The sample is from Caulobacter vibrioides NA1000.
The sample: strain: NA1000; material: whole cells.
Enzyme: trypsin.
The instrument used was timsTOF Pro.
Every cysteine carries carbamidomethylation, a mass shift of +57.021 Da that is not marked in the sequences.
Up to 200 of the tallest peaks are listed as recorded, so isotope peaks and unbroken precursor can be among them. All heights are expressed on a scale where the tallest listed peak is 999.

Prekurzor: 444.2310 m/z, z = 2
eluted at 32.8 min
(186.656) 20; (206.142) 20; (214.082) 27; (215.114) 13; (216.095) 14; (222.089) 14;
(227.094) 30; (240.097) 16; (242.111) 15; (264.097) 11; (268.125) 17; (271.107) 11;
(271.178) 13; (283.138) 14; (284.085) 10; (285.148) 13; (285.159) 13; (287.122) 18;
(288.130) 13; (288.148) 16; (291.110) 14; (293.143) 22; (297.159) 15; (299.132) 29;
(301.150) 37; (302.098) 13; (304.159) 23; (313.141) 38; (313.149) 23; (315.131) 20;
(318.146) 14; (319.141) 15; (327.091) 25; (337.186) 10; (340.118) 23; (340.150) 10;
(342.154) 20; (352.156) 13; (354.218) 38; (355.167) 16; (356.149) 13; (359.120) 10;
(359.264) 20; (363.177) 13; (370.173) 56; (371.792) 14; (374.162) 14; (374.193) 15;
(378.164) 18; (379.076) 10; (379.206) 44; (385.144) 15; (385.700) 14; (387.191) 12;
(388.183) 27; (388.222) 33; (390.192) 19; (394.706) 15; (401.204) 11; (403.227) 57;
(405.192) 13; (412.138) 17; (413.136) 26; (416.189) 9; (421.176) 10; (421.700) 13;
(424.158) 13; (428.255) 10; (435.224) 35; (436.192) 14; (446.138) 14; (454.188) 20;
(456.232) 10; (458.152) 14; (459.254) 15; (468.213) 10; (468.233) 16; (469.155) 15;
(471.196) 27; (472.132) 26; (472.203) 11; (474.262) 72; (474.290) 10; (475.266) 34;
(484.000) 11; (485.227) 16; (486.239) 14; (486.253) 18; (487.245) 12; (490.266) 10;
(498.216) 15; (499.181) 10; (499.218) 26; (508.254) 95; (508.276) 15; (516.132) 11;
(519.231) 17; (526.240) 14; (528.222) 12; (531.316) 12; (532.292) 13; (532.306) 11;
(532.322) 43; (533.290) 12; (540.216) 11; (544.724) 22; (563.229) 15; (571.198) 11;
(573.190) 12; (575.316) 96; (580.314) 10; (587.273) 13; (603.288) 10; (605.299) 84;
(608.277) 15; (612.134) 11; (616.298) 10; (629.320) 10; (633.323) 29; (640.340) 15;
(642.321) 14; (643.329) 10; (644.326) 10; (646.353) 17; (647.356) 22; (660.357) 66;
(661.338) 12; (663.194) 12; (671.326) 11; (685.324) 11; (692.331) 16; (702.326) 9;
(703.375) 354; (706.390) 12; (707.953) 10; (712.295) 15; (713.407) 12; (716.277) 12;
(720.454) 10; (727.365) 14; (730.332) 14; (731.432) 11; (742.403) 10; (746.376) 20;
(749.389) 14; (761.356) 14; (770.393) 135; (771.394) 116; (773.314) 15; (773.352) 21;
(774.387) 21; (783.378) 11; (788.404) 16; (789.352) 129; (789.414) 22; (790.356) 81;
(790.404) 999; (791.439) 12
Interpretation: PSGATAVER [high]
Mods: none; Error: -3.8 ppm; Matched intensity: 39%; Source protein: Cell shape-determining protein MreB (mreB, A0A0H3C7V4); Species: Caulobacter vibrioides; Precursor neutral mass: 886.447 Da; Order taken from the database: E8-R9
Peak labels:
y2 +ER: 304.159
y3 +V: 403.227
y4 +A: 474.262
y5 +T: 575.316
y6 +A: 646.353
y7 +G: 703.375
y8 +S: 790.404
b3 +PSG: 242.111
b4 +A: 313.149
b6 +TA: 485.227
y6-NH3: 629.320
y8-NH3^2: 387.191
p-H2O^2: 435.224
SGA internal: 216.095
GATA internal: 301.150
TAVE internal: 401.204
y4+i: 475.266